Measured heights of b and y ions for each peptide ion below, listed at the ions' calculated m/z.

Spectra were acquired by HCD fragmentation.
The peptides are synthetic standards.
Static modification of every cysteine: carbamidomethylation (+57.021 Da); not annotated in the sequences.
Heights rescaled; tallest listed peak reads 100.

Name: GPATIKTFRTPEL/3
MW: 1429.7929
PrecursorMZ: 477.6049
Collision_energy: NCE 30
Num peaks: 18
132.10 37 y1
155.08 44 b2
226.12 15 b3
327.17 8 b4
358.20 8 y3
440.25 3 b5
486.78 4 b9++
496.28 24 y8++
537.31 5 b10++
552.82 12 y9++
603.35 27 y10++
615.35 11 y5
638.87 100 y11++
650.36 56 b12++
762.41 17 y6
863.46 41 y7
991.56 16 y8
1104.64 3 y9

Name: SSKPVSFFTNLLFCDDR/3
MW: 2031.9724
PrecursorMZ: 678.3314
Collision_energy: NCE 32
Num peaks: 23
175.07 2 b2
175.12 15 y1
290.15 20 y2
303.17 3 b3
356.64 7 y5++
405.17 8 y3
440.73 2 b8++
491.26 3 b9++
499.29 4 b5
548.28 2 b10++
565.20 32 y4
586.32 4 b6
604.82 6 b11++
712.27 100 y5
733.39 15 b7
825.36 63 y6
880.46 7 b8
938.44 11 y7
981.50 4 b9
1052.48 10 y8
1095.55 11 b10
1153.53 5 y9
1208.63 5 b11

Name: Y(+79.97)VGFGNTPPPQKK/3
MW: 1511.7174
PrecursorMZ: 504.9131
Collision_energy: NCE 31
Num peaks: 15
147.11 15 y1
275.21 8 y2
343.11 14 b2
347.72 13 y6++
398.24 3 y7++
400.13 2 b3
483.77 25 y9++
500.32 13 y4
557.31 10 y10++
585.82 100 y11++
597.37 28 y5
635.35 10 y12++
694.42 99 y6
795.47 11 y7
966.54 13 y9

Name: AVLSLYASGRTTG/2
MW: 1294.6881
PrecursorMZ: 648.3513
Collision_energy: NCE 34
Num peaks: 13
171.11 46 b2
177.09 3 y2
284.20 14 b3
371.23 12 b4
434.24 2 y4
484.31 2 b5
491.26 15 y5
578.29 35 y6
649.33 67 y7
812.39 100 y8
925.47 26 y9
1012.51 52 y10
1125.59 22 y11

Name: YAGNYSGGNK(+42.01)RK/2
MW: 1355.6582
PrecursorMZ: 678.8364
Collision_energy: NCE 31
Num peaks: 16
147.11 13 y1
235.11 54 b2
292.13 13 b3
406.17 24 b4
476.25 8 y8++
533.28 8 y9++
561.79 72 y10++
569.24 6 b5
597.30 50 y11++
644.38 12 y5
701.41 60 y6
788.44 100 y7
951.50 64 y8
1065.54 13 y9
1122.57 61 y10
1193.60 8 y11

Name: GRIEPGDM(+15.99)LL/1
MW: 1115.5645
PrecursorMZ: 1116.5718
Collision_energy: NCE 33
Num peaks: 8
214.13 7 b2
327.21 4 b3
456.26 37 b4
610.33 2 b6
661.32 13 y6
725.36 100 b7
872.39 1 b8
985.48 3 b9

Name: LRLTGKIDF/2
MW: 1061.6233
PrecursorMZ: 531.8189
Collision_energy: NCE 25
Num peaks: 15
166.09 17 y1
270.19 3 b2
281.11 32 y2
335.22 6 b6++
391.77 23 b7++
394.20 4 y3
449.28 100 b8++
484.32 3 b4
522.29 3 y4
541.35 4 b5
579.31 2 y5
669.44 32 b6
782.52 31 b7
793.45 4 y7
897.55 2 b8

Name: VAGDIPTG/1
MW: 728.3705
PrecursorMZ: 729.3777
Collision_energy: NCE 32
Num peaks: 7
171.11 17 b2
177.09 7 y2
228.13 3 b3
274.14 100 y3
343.16 57 b4
387.22 5 y4
456.25 10 b5

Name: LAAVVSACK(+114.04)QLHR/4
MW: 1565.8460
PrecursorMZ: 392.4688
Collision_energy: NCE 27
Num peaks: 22
175.12 16 y1
185.13 19 b2
256.17 26 b3
312.18 22 y2
342.85 2 y7+++
355.23 15 b4
371.86 2 y8+++
398.23 6 y5++
404.88 1 y9+++
425.26 13 y3
478.25 30 y6++
485.26 4 y12+++
513.77 35 y7++
553.32 17 y4
557.28 100 y8++
606.82 64 y9++
656.35 16 y10++
691.87 3 y11++
795.46 9 y5
955.49 7 y6
1026.53 3 y7
1113.56 5 y8

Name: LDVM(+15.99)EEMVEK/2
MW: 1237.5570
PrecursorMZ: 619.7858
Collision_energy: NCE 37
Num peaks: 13
147.11 23 y1
229.12 100 b2
276.16 29 y2
328.19 25 b3
375.22 29 y3
456.20 3 y7++
505.73 3 y8++
506.26 14 y4
635.31 10 y5
764.35 19 y6
911.38 44 y7
1010.45 11 y8
1125.48 11 y9

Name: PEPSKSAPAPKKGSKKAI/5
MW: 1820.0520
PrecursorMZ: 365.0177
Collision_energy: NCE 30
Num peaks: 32
132.10 12 y1
203.14 10 y2
227.10 89 b2
270.14 2 b5++
302.19 2 y6++
313.66 3 b6++
319.55 13 y9+++
324.16 4 b3
331.23 12 y3
349.18 70 b7++
364.20 5 b11+++
366.24 5 y7++
375.58 40 y11+++
397.71 8 b8++
411.19 8 b4
430.29 18 y8++
433.22 2 b9++
459.33 2 y4
470.96 2 y14+++
478.82 100 y9++
499.98 3 y15+++
514.33 22 y10++
532.33 3 y16+++
539.28 3 b5
546.36 2 y5
562.86 39 y11++
598.38 2 y12++
603.38 19 y6
641.90 6 y13++
731.48 28 y7
859.57 6 y8
956.63 6 y9